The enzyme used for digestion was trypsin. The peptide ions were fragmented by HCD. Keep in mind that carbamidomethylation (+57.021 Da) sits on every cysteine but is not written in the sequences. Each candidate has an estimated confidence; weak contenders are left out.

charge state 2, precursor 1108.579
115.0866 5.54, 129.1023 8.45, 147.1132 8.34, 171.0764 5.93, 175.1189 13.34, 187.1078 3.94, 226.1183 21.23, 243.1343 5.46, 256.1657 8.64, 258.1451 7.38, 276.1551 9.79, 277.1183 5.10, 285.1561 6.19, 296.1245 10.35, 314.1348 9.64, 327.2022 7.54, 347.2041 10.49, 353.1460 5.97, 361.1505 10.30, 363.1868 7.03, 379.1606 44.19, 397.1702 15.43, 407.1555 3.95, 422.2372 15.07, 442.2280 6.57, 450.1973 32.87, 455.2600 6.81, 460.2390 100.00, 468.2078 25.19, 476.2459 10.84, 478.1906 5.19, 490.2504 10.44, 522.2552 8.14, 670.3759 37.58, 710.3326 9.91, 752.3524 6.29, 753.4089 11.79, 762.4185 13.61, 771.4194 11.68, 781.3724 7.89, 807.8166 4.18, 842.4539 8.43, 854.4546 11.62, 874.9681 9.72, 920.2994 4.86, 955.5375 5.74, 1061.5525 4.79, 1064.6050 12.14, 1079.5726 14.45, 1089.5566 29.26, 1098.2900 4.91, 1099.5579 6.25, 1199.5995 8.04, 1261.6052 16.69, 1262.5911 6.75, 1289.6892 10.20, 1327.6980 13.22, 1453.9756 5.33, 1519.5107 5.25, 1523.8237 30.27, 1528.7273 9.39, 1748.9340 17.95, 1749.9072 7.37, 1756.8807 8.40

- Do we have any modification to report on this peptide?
  Yes, record cyclisation to pyroglutamate on the N-terminus.

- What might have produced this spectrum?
  * [Gln->pyro-Glu]-QPSTAPQPVKEDIATPLPSEK - almost certain

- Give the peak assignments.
  y1 +K = 147.11; y2 +E = 276.16; y3 +S = 363.19; y4 +P = 460.24; y6 +PL = 670.38; y7 +T = 771.42; y8 +A = 842.45; y9 +I = 955.54; y11 +ED = 1199.60; y12 +K = 1327.70; y14 +PV = 1523.82; y14++ = 762.42; y16 +PQ = 1748.93; y16++ = 874.97; b3 +[Gln->pyro-Glu]-QPS = 296.12; b4 +T = 397.17; b5 +A = 468.21; b12 = 1261.61; b17 = 1756.88; y1-H2O = 129.10; y2-H2O = 258.15; y4-H2O = 442.23; y7-H2O = 753.41; b4-H2O = 379.16; b5-H2O = 450.20; precursor-H2O++ = 1099.56; internal-PQ = 226.12; internal-PSE = 314.13; internal-PQPV = 422.24